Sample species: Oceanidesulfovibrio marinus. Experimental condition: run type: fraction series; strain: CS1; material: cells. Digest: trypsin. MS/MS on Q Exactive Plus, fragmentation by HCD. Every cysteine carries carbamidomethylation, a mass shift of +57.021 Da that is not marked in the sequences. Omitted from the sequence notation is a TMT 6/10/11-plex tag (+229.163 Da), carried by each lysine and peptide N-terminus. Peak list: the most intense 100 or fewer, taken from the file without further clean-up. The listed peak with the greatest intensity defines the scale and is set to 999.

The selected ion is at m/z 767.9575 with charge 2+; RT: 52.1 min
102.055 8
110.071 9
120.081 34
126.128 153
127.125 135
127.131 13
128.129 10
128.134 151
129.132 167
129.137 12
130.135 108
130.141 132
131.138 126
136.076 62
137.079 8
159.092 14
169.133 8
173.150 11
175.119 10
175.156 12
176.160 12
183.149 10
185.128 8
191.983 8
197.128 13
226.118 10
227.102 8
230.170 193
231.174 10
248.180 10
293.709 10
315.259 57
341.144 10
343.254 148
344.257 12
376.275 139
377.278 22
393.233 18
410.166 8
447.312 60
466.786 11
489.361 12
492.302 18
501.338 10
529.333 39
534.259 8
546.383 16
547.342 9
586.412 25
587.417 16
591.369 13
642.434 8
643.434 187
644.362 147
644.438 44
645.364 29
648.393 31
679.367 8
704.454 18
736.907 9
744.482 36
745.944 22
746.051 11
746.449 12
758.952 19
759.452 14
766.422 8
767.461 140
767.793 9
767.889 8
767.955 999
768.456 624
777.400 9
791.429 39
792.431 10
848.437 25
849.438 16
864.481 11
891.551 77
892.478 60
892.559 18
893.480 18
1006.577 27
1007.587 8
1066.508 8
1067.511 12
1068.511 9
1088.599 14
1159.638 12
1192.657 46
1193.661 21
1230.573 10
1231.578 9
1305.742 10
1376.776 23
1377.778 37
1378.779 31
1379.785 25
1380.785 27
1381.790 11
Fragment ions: y1 (376.275), y2 (447.312), y3 (546.383), y4 (643.434), y5 (744.482), y6 (891.551), y7 (1006.577), y8 (1192.657), b1 (343.254), b2 (529.333), b3 (644.362), b4 (791.429), b5 (892.478), b7 (1088.599), b8 (1159.638), a1 (315.259), a2 (501.338), a5 (864.481), parent-H2O++ (758.952), parent++ (767.955), int PV-CO (169.133), int PV (197.128), immonium F (120.081), immonium W (159.092), intact tag (230.170), reporter ion (126.128), reporter ion (127.125), reporter ion (127.131), reporter ion (128.129), reporter ion (128.134), reporter ion (129.132), reporter ion (129.137), reporter ion (130.135), reporter ion (130.141), reporter ion (131.138), intact tag 13C (231.174), b1 13C (344.257), y1 13C (377.278), y4 13C (644.438), b3 13C (645.364), parent-H2O++ 13C (759.452), parent++ 13C (768.456), b4 13C (792.431), y6 13C (892.559), b5 13C (893.480), y7 13C (1007.587), y8 13C (1193.661)
Top candidate: LWDFTPVAK
Estimated confidence: 0.99
Monoisotopic mass: 1533.8961 Da
Protein: V-type ATP synthase alpha chain (atpA, A0ABX6NM12)
Residues: 166-174
Organism: Oceanidesulfovibrio marinus
Measured neutral mass: 1533.900 Da
Residues whose order the peaks leave open: none